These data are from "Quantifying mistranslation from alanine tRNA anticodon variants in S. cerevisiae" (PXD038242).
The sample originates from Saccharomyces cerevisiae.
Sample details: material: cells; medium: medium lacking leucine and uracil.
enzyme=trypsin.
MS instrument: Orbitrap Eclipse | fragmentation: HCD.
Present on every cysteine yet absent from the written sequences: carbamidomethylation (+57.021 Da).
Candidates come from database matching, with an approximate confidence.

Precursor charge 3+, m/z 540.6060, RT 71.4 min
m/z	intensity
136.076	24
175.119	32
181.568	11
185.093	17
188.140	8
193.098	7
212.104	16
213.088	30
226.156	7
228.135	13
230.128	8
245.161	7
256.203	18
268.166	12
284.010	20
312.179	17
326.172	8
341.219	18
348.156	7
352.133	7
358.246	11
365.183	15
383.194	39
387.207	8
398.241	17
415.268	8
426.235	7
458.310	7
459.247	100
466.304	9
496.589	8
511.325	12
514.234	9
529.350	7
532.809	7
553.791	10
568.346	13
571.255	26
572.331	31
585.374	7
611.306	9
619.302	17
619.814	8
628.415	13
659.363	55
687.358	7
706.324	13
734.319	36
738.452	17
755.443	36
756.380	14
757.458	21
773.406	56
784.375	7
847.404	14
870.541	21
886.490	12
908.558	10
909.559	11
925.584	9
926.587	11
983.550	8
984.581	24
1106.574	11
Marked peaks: y1 +R (175.119); y2 +H (312.179); y3 +F (459.247); y3++ (230.128); y4 +I (572.331); y5 +S (659.363); y6 +N (773.406); y6++ (387.207); y7 +L (886.490); y9 +GY (1106.574); y9++ (553.791); b3 +(+42.01)-DPK (383.194); b4 +M (514.234); b5 +G (571.255); b6 +Y (734.319); b7 +L (847.404); y6-NH3 (756.380); b3-H2O (365.183); a6 (706.324); internal PK (226.156); internal LN (228.135); internal MGY (352.133); immonium Y (136.076)
Interpretation: (+42.01)-DPKMGYLNSIFHR (prob. 60%); or DPK(+42.01)MGYLNSIFHR (prob. 35%)
From protein: Peptidyl-prolyl cis-trans isomerase D (CPR5, P35176) | Observed mass: 1618.796 Da